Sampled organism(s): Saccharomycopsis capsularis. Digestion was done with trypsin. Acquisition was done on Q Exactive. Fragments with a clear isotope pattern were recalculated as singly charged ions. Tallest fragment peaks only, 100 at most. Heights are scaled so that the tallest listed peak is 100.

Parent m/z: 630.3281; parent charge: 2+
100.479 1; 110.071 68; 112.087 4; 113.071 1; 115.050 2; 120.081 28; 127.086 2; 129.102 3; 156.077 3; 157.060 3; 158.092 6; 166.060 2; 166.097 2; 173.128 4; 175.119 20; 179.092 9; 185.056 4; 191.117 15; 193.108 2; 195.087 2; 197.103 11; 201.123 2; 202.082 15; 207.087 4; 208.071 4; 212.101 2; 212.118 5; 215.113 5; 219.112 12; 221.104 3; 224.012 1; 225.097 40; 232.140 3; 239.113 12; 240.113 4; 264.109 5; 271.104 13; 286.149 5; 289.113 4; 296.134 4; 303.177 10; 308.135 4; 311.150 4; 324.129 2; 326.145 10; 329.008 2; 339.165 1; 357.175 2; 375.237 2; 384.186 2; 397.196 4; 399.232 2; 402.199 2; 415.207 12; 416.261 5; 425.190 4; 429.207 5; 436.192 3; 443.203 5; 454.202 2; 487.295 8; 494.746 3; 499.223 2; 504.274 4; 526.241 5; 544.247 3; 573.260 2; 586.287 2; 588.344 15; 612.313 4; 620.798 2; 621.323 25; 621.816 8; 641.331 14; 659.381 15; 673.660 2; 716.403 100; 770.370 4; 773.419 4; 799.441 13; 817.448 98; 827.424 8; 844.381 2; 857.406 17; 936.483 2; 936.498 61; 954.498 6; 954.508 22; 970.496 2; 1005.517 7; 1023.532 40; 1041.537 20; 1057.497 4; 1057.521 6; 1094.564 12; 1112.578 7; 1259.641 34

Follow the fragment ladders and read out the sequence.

Precursor: m/z 630.3281; charge: 2+; neutral mass: 1258.642 Da.

The y series is read from the C-terminus and starts from water plus a proton (19.018):
y1 175.119: +156.101 = R
y2 232.140: +57.021 = G
y3 303.177: +71.037 = A
y4 416.261: +113.084 = L/I
y5 487.295: +71.034 = A
y6 588.344: +101.049 = T
y7 659.381: +71.037 = A
y8 716.403: +57.022 = G
y9 817.448: +101.045 = T
y10 954.508: +137.060 = H
y11 1041.537: +87.029 = S
y12 1112.578: +71.041 = A
Taking the last y ion from MH+ leaves 147.07 = F

b ladder as read from the N-terminus, with a proton (1.007) as the base:
b2 219.112: +218.105 = a gap, perhaps A + F
b4 443.203: +224.091 = a gap, perhaps H + S
b5 544.247: +101.044 = T

The spectrum matches FASHTGATAIAGR, whose calculated mass is 1258.642 Da. The steps do not tell L from I, so the letters chosen there are not shown by the ladders.

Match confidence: secure, 99%
Annotated peaks:
110.071 → immonium H
112.087 → immonium R-NH3
120.081 → immonium F
158.092 → y1-NH3
175.119 → y1
191.117 → a2
197.103 → internal SH-CO
207.087 → internal SH-H2O
215.113 → y2-NH3
219.112 → b2
221.104 → internal HT-H2O
225.097 → internal SH
232.140 → y2
239.113 → internal HT
286.149 → y3-NH3
296.134 → internal ASH
303.177 → y3
308.135 → internal SHT-H2O
326.145 → internal SHT
399.232 → y4-NH3
415.207 → a4
416.261 → y4
425.190 → b4-H2O
443.203 → b4
487.295 → y5
526.241 → b5-H2O
544.247 → b5
588.344 → y6
621.323 → p-H2O²⁺
621.816 → p-NH3²⁺
659.381 → y7
716.403 → y8
799.441 → y9-H2O
817.448 → y9
936.498 → y10-H2O
954.508 → y10
1023.532 → y11-H2O
1041.537 → y11
1094.564 → y12-H2O
1112.578 → y12
1259.641 → p